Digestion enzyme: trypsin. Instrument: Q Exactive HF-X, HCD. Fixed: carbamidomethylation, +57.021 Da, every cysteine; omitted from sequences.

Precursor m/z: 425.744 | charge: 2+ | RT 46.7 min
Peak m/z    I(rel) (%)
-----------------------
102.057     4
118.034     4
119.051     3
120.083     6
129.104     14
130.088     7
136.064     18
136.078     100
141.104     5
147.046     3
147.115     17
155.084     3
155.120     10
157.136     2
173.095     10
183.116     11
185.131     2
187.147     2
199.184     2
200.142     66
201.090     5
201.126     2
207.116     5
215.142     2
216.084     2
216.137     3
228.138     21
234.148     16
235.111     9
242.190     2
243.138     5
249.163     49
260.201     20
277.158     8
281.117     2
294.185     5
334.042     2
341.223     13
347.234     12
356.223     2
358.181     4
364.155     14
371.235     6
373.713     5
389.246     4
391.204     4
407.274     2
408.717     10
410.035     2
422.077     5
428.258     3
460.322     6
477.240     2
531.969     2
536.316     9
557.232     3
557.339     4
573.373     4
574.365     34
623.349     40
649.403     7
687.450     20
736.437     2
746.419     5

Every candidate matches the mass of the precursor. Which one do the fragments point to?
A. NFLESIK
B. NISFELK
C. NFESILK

B, NISFELK.

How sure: high, 99%
Fragment matches:
  147.115 y1
  260.201 y2
  389.246 y3
  536.316 y4
  623.349 y5
  736.437 y6
  228.138 b2
  129.104 y1-18
  130.088 y1-17
  242.190 y2-18
  371.235 y3-18
  200.142 a2
  364.155 int. SFE
  477.240 int. ISFE
  102.057 immonium E
  120.083 immonium F